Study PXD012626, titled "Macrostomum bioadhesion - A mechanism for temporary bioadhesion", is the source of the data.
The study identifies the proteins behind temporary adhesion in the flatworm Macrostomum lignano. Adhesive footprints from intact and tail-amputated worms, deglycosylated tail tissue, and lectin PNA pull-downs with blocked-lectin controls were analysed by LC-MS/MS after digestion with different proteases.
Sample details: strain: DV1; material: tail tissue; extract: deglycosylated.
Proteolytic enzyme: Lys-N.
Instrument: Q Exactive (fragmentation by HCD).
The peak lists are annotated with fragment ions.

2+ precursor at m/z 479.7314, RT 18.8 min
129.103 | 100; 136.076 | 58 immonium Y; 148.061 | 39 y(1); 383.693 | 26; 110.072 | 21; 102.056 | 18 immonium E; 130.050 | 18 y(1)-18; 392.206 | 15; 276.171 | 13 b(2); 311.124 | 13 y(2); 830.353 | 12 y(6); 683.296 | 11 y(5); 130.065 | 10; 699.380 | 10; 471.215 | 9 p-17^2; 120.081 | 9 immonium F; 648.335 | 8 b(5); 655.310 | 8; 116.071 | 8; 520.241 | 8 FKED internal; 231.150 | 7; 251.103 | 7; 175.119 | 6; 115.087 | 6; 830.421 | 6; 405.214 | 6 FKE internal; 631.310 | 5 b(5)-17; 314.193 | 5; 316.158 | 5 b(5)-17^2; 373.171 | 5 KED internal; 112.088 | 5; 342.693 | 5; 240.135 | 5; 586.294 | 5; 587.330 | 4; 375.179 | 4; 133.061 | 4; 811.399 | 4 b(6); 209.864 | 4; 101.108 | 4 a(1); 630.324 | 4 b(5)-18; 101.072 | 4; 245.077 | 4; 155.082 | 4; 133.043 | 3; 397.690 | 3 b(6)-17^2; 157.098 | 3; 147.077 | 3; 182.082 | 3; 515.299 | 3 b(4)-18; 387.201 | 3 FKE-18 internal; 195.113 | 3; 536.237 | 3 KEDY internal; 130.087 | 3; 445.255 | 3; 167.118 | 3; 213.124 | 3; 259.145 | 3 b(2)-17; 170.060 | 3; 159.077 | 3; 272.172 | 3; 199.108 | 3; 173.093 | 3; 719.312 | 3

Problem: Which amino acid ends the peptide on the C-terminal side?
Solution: Glutamate, symbol E.

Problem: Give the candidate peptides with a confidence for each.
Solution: KFKEDYE, probability 95%

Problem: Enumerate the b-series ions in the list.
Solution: b2, b5 and b6.

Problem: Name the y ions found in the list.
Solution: y1, y2, y5 and y6.

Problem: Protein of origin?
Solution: Myosin heavy chain (BOX15_Mlig030327g1, A0A267EE99), residues 855 to 861; the same sequence is also encoded elsewhere (other genes: 4).